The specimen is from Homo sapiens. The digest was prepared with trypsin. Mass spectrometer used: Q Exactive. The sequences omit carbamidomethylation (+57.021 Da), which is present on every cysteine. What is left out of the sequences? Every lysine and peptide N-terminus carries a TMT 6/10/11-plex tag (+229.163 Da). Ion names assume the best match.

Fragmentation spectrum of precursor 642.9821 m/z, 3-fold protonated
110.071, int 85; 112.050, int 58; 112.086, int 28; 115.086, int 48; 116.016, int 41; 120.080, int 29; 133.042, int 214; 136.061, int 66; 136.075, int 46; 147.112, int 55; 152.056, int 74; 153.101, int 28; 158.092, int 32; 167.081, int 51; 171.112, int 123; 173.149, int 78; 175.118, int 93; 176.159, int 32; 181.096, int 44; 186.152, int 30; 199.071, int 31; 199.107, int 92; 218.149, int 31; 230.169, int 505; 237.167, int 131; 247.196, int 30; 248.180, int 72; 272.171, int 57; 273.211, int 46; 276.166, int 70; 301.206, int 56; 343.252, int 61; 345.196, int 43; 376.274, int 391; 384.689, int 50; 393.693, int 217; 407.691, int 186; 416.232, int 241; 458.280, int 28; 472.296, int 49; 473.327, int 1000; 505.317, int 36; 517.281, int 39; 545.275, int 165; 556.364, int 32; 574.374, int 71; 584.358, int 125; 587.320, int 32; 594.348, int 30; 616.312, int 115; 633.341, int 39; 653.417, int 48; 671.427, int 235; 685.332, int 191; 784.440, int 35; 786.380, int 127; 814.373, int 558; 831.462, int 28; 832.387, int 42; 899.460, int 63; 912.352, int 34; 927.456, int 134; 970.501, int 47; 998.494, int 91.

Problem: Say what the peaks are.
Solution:
376.274	y1+
473.327	y2+
237.167	y2++
574.374	y3+
671.427	y4+
831.462	y5+
301.206	b1+
416.232	b2+
545.275	b3+
616.312	b4+
912.352	b6+
556.364	y3-H2O+
653.417	y4-H2O+
685.332	b5-H3PO4+
814.373	b6-H3PO4+
927.456	b7-H3PO4+
998.494	b8-H3PO4+
273.211	a1+
517.281	a3+
171.112	internal-PT-CO
181.096	internal-PT-H2O
199.107	internal-PT
133.042	C(cam) immonium
230.169	intact tag

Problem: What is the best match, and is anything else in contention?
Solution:
1) ADEAS[+79.9663]ELACPTPK, probability 99%

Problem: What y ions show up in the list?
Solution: y1, y2, y3, y4 and y5.

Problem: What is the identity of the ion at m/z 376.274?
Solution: The ion y1+ accounts for m/z 376.274: the last residue (K), charge 1+.